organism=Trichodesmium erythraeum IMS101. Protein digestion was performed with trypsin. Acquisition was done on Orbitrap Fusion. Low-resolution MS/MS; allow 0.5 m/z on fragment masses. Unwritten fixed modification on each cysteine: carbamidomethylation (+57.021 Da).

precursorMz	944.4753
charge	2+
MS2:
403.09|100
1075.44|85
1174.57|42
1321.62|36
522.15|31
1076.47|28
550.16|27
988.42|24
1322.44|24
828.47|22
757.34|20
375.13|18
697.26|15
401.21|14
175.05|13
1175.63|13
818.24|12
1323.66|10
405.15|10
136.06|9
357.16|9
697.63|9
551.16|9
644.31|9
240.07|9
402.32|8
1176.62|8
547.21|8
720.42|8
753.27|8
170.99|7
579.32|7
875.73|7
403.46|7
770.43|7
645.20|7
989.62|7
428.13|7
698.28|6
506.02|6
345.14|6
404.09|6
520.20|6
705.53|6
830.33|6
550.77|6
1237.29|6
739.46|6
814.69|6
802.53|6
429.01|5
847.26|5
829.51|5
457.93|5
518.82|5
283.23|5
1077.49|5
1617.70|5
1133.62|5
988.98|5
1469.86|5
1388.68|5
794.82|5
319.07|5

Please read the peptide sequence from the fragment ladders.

With m/z 944.4753 and charge 2+, the precursor has a neutral mass of 1886.936 Da.

We read the y series from the C-terminus, starting from water plus a proton (19.018):
y1 175.05: +156.03 = R
y3 401.21: +226.16 = possibly E + P, or L/I + L/I
y5 644.31: +243.10 = possibly D + K/Q, or E + N, or G + W, or R + S
y6 757.34: +113.03 = L/I
y7 828.47: +71.13 = A
y8 988.42: +159.95 = C(+57.02)
y9 1075.44: +87.02 = S
y10 1174.57: +99.13 = V
y11 1321.62: +147.05 = F
Intact peptide (MH+) less the final y ion: 566.32 = a gap (residues unknown)

The steps fix {566.32}FVSCAL{243.10}{226.16}R, where a mass stands for residues that they leave open. Each L may be isoleucine.

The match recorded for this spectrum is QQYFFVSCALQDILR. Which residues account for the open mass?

566.32 Da is QQYF, whose residues add up to 566.249.
243.10 Da is QD, whose residues add up to 243.086.
226.16 Da is IL, whose residues add up to 226.168.
Total: 1886.935 Da calculated, 1886.936 Da from the precursor.

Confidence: 0.99
Peak assignments:
imm(Y)	136.06
y1	175.05
b2-NH3	240.07
y3	401.21
b3-NH3	403.09
b4-NH3	550.16
y5	644.31
b5-NH3	697.26
y6-H2O	739.46
y6	757.34
y7	828.47
y7 M+1	829.51
y8	988.42
y9	1075.44
y9 M+1	1076.47
y10	1174.57
y10 M+1	1175.63
y11	1321.62
y11 M+1	1322.44